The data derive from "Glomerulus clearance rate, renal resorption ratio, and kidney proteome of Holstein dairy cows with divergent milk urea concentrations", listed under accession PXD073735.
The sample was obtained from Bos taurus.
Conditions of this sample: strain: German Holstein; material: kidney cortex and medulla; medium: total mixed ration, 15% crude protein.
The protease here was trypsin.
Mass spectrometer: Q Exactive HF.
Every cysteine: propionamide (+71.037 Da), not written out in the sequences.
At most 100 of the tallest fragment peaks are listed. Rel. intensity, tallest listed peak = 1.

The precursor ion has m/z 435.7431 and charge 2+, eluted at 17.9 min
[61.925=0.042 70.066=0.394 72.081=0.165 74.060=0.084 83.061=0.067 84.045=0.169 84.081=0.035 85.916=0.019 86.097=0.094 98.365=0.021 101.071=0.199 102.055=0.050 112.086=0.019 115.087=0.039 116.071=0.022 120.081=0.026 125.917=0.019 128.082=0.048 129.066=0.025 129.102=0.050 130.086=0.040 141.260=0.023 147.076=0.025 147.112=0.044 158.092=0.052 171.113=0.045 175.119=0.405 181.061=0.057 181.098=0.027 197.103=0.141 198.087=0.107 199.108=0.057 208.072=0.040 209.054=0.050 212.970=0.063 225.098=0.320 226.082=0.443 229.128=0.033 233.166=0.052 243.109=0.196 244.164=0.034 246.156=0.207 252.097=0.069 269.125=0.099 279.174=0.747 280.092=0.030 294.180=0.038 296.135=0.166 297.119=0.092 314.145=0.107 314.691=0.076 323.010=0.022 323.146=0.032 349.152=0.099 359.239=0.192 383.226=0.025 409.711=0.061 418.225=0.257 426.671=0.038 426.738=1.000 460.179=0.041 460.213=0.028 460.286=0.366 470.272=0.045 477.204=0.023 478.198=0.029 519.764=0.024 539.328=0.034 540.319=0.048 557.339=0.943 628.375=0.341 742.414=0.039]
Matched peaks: 70.07 [P immonium]; 74.06 [T immonium]; 84.05 [Q-NH3 immonium]; 86.10 [L/I immonium]; 101.07 [a1]; 112.09 [R-NH3 immonium]; 158.09 [y1-NH3]; 171.11 [int. PT-CO]; 175.12 [y1]; 181.10 [int. PT-H2O]; 199.11 [int. PT]; 225.10 [b2-H2O]; 226.08 [b2-NH3]; 229.13 [y2-NH3]; 243.11 [b2]; 246.16 [y2]; 279.17 [y5 2+]; 296.14 [b3-H2O]; 297.12 [b3-NH3]; 314.15 [b3]; 314.69 [y6 2+]; 359.24 [y3]; 383.23 [int. APTL]; 426.74 [p-H2O 2+]; 460.29 [y4]; 539.33 [y5-H2O]; 557.34 [y5]; 628.38 [y6]; 742.41 [y7]
Possible peptides:
1) QNAPTLAR (0.99)
Modifications: none
Share of listed intensity explained: 75%
Backbone bonds with an ion: 7 of 7
Source protein: COMM domain-containing protein 7 (COMMD7, Q3MHX1)
Position in protein: 115-122
Organism: Bos taurus
Precursor neutral mass: 869.472 Da